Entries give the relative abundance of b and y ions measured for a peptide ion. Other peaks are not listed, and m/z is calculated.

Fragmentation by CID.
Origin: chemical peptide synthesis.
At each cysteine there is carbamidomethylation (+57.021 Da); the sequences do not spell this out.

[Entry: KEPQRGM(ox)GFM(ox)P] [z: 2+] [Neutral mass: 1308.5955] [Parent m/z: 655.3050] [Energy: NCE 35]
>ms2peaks
258.145:554(b2) 263.106:453(y2) 320.182:95(b5++) 355.198:176(b3) 410.174:286(y3)
414.181:100(y7++) 422.211:167(b7++) 467.196:360(y4) 478.210:418(y8++) 483.256:720(b4)
524.256:1174(b9++) 526.736:7597(y9++) 591.258:4050(y10++) 597.773:9999(b10++) 614.231:2593(y5)
639.357:1161(b5) 671.253:189(y6) 696.379:357(b6) 827.354:695(y7) 843.414:677(b7)
900.436:384(b8) 955.412:255(y8) 1047.504:878(b9) 1052.465:5082(y9) 1181.508:737(y10)
1194.539:162(b10)
END

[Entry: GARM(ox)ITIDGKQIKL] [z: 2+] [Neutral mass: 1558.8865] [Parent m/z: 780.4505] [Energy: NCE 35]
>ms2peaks
260.197:521(y2) 285.167:221(b3) 373.281:456(y3) 380.213:59(b7++) 401.245:35(y7++)
432.202:127(b4) 437.726:73(b8++) 466.237:100(b9++) 501.340:436(y4) 508.311:35(y9++)
530.284:274(b10++) 545.286:622(b5) 594.314:1952(b11++) 629.434:603(y5) 638.371:201(y11++)
646.334:507(b6) 650.856:4277(b12++) 686.456:5185(y6) 714.903:9999(b13++) 716.421:954(y12++)
751.940:215(y13++) 759.418:1545(b7) 801.483:548(y7) 874.445:6274(b8) 914.567:236(y8)
931.467:321(b9) 1015.615:329(y9) 1059.562:1673(b10) 1187.620:1159(b11) 1275.734:209(y11)
1300.704:1662(b12)
END

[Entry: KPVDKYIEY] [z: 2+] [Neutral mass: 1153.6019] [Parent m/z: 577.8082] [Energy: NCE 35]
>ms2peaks
182.081:1302(y1) 226.155:1062(b2) 311.124:887(y2) 325.223:1139(b3) 358.187:45(y5++)
366.208:84(b6++) 422.750:1842(b7++) 424.208:414(y3) 440.250:2314(b4) 465.234:587(y7++)
487.271:9999(b8++) 513.761:6874(y8++) 587.271:177(y4) 715.366:1816(y5) 731.409:1393(b6)
830.393:2763(y6) 844.493:7812(b7) 929.461:2556(y7) 973.535:1760(b8) 1026.514:9760(y8)
END

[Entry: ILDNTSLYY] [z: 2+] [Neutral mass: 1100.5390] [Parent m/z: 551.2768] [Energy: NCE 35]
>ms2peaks
182.081:6702(y1) 227.175:319(b2) 342.202:460(b3) 345.145:4827(y2) 456.245:556(b4)
458.229:1274(y3) 545.261:78(y4) 557.293:278(b5) 644.325:1096(b6) 646.308:498(y5)
757.409:2983(b7) 760.351:245(y6) 875.378:484(y7) 920.472:9999(b8) 988.462:156(y8)
END

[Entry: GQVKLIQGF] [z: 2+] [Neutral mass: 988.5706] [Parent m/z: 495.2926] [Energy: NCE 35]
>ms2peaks
166.086:1752(y1) 186.087:2301(b2) 207.129:4(b4++) 223.108:5678(y2) 263.671:19(b5++)
285.156:1874(b3) 320.213:39(b6++) 351.166:2866(y3) 353.218:15(y6++) 384.242:576(b7++)
402.753:47(y7++) 412.753:887(b8++) 413.251:716(b4) 464.250:916(y4) 466.782:85(y8++)
526.335:847(b5) 577.334:1110(y5) 639.419:4973(b6) 705.429:4419(y6) 767.477:9999(b7)
804.498:4055(y7) 824.499:1860(b8)
END

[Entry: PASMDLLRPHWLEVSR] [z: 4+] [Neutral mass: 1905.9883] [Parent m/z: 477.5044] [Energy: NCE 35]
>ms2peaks
169.097:790(b2) 175.119:511(y1) 256.129:269(b3) 262.151:696(y2) 302.177:345(y5++)
309.500:132(y7+++) 341.851:306(y8+++) 361.219:1841(y3) 373.531:654(b10+++) 387.170:2265(b4)
393.884:2478(y9+++) 395.216:1642(y6++) 435.557:7870(b11+++) 469.274:9999(y11+++) 473.252:199(b12+++)
490.262:7485(y4) 491.263:2068(b9++) 502.197:1719(b5) 507.616:414(y12+++) 512.272:2457(y8++)
551.296:2306(y13+++) 559.792:5776(b10++) 578.299:337(b15+++) 590.323:984(y9++) 603.346:4194(y5)
615.281:352(b6) 646.865:1675(y10++) 652.832:1994(b11++) 703.407:700(y11++) 709.374:250(b12++)
728.365:150(b7) 760.920:1836(y12++) 773.895:131(b13++) 789.425:417(y6) 823.430:106(b14++)
826.440:466(y13++) 869.956:61(y14++) 884.466:407(b8) 926.484:64(y7) 981.519:8(b9)
1023.537:88(y8) 1118.578:43(b10) 1292.722:6(y10)
END

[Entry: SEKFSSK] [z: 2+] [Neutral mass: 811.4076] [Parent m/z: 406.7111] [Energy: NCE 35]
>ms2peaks
147.113:785(y1) 217.082:2541(b2) 234.145:580(y2) 290.142:959(b5++) 298.674:1916(y5++)
321.177:1549(y3) 333.658:64(b6++) 345.177:431(b3) 363.195:814(y6++) 468.245:6078(y4)
492.245:1050(b4) 579.277:1175(b5) 596.340:9999(y5) 666.309:1267(b6) 725.383:298(y6)
END

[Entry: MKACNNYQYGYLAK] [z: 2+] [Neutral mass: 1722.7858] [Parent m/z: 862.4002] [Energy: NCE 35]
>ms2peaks
260.143:1064(b2) 331.180:3354(b3) 331.234:3354(y3) 441.683:453(b7++) 491.210:2939(b4)
494.297:3523(y4) 503.256:654(y8++) 505.713:889(b8++) 551.319:5068(y5) 560.277:2073(y9++)
587.244:1542(b9++) 615.755:617(b10++) 617.299:6464(y10++) 697.287:991(b11++) 697.314:991(y11++)
714.382:5849(y6) 719.296:1697(b6) 753.829:3591(b12++) 789.347:2837(b13++) 796.880:5170(y13++)
842.441:3083(y7) 882.360:865(b7) 1005.504:2863(y8) 1010.418:5302(b8) 1119.547:2844(y9)
1173.482:1512(b9) 1230.503:725(b10) 1233.590:4047(y10) 1393.566:7328(b11) 1393.620:7328(y11)
1464.658:9999(y12) 1506.650:3047(b12) 1577.688:2423(b13)
END